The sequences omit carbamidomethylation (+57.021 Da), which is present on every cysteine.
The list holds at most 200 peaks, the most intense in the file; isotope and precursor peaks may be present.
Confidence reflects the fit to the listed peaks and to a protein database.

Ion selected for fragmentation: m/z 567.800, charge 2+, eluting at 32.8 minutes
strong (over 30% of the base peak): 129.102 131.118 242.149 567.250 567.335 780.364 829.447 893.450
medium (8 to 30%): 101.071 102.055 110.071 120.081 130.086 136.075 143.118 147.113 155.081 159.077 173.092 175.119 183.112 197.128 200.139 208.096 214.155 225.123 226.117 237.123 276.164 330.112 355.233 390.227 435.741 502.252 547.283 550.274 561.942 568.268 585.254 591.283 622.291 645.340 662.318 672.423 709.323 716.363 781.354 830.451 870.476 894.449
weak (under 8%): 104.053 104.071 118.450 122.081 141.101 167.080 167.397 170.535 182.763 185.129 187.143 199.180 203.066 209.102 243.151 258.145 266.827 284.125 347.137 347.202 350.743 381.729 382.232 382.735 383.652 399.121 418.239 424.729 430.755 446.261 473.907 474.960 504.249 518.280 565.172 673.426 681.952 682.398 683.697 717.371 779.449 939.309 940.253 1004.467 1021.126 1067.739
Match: LQLASM(ox)QATR
Confidence: confident
Modified residues: oxidation on M6; Molecular formula: C46H83N15O16S; Intensity explained: 41%; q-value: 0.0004; Residues whose order the peaks leave open: L1-Q2, M6-Q7
Annotated peaks:
b2	242.149
y8	893.450
y8-64	829.447
y7	780.364
y7-64	716.363
y1	175.119
b2-17	225.123
y6	709.323
y9-18(2+)	502.252
y8+i	894.449
Q immonium	101.071
y8-64+i	830.451
b3	355.233
y5	622.291
y2	276.164
a2	214.155
b2+i	243.151
y9-17	1004.467
y7-64+i	717.371
M immonium	104.053
y3	347.202
internal-M(ox)QA	347.137

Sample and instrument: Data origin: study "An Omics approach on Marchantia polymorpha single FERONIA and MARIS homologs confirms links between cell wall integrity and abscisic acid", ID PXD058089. This one is from Marchantia polymorpha. Recorded for this sample: run type: fraction series; material: thallus with rhizoids; pooled conditions: Tak-1, Tak-2, Mpfer-1, Mpmri-1; extract: strong cation exchange fractionation; fraction: SCX fraction 6. The proteins underwent trypsin digestion. Setup: Q Exactive Plus, HCD.